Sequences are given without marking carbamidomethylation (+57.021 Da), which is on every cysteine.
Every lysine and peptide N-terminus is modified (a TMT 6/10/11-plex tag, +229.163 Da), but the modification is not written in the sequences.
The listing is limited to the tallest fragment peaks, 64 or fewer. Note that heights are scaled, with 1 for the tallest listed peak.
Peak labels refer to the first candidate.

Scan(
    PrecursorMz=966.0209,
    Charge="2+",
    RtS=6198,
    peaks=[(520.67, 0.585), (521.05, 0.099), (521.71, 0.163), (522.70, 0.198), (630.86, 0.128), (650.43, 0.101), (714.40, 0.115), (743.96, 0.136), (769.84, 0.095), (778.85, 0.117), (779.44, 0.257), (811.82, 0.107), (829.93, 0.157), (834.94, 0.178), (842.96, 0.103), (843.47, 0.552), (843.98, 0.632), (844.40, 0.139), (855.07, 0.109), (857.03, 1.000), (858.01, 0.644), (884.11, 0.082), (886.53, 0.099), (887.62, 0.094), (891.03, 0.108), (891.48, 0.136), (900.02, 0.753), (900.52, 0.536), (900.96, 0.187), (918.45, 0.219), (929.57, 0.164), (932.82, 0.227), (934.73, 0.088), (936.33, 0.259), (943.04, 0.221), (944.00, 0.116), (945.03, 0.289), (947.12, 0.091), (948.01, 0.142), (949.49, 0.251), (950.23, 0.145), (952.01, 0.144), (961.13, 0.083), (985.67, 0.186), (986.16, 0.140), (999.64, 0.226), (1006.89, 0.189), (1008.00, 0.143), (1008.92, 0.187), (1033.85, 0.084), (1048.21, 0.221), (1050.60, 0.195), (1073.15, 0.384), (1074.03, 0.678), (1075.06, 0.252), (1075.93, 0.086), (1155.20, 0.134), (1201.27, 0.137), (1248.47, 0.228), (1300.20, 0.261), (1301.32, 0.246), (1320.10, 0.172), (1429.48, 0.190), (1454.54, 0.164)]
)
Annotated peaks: 857.03 = b5, 1073.15 = b7, 1201.27 = b8, 743.96 = b4, 630.86 = y5
Proposed peptide: WVQTLSEQVQEELL
Confidence: weak
Not ruled out: none in contention
Observed mass: 1930.027 Da

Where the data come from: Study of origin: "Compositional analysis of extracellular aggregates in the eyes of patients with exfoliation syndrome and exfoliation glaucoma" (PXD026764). Sample: Homo sapiens. Sample conditions: material: lens capsule; fraction: 23% acetonitrile elution step. Digestion protease: trypsin. Note that the data were acquired on Orbitrap Fusion with CID fragmentation. The fragment scans are low resolution (about ±0.5 m/z).